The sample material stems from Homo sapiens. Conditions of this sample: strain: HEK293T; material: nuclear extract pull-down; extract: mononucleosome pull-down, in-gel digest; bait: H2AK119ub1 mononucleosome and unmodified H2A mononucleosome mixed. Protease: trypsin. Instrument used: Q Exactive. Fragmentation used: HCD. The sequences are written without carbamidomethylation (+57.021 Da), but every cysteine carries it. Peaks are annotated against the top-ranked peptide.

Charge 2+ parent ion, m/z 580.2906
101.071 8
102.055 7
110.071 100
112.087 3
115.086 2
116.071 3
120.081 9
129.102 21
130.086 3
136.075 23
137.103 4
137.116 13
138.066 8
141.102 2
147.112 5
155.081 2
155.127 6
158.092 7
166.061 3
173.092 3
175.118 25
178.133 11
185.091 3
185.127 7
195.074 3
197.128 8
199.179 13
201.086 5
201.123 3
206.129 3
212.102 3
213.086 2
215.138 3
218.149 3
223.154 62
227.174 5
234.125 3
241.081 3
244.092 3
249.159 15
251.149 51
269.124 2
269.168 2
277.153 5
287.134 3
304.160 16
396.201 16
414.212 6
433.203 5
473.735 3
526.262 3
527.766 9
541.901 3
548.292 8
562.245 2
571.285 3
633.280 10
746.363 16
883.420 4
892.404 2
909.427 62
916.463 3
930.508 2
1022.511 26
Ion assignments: 102.055 is imm E | 110.071 is imm H | 112.087 is imm R-NH3 | 136.075 is imm Y | 158.092 is y1-NH3 | 173.092 is int. AE-CO | 175.118 is y1 | 185.127 is int. LA | 201.086 is int. AE | 223.154 is a2 | 249.159 is int. LY-CO | 251.149 is b2 | 277.153 is int. LY | 287.134 is y2-NH3 | 304.160 is y2 | 396.201 is b3-H2O | 414.212 is b3 | 433.203 is y3 | 562.245 is y4 | 571.285 is parent-H2O++ | 633.280 is y5 | 746.363 is y6 | 892.404 is y7-NH3 | 909.427 is y7 | 1022.511 is y8
Likeliest peptide: HLYLAEEER, probability 0.99
PTMs: none
Chemical formula: C51H78N14O17
Calculated mass: 1158.5669 Da
Mass error: -0.2 ppm
Share of listed intensity explained: 71%
Backbone bonds with an ion: 8 of 8
Source protein: Thyroid transcription factor 1-associated protein 26 (CCDC59, Q9P031)
Position in protein: 95-103